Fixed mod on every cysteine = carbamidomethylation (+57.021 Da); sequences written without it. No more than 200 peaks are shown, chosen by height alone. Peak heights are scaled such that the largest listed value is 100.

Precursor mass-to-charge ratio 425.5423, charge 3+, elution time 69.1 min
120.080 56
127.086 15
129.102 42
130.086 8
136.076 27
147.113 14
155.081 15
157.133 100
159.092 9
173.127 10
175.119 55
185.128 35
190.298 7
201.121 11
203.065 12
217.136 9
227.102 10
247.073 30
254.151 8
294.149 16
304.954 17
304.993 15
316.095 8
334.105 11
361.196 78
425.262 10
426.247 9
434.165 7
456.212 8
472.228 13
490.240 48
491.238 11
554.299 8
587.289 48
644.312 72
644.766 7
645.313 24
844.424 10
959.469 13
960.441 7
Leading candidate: ALMDSLGPEWR, near certain, 99%
PTMs: none
Chemical formula: C56H87N15O17S
Calculated mass: 1273.6125 Da
Mass error: -5.8 ppm
Cleavages seen: 7 of 10
Source protein: Mitochondrial import receptor subunit TOM34 (Tomm34, Q9CYG7)
Neutral mass: 1273.605 Da
Residues the ladder does not order: A1-L2, M3-D4, S5-L6
Assignments: 127.086 int(GP-CO) | 155.081 int(GP) | 157.133 a2 | 159.092 imm. W | 173.127 int(SL-CO) | 175.119 y1 | 185.128 b2 | 201.121 int(SL) | 203.065 int(DS) | 227.102 int(PE) | 247.073 int(MD) | 294.149 y4 2+ | 316.095 int(MDS-H2O) | 334.105 int(MDS) | 361.196 y2 | 472.228 y3-H2O | 490.240 y3 | 491.238 y3 13C | 587.289 y4 | 644.312 y5 | 645.313 y5 13C | 844.424 y7

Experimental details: The biological material was derived from Mus musculus. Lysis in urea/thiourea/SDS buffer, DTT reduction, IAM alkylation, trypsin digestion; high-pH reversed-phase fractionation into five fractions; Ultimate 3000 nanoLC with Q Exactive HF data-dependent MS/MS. The sample: material: male germ cells; fraction: fraction 2. The protease here was trypsin. Setup: Q Exactive HF, HCD.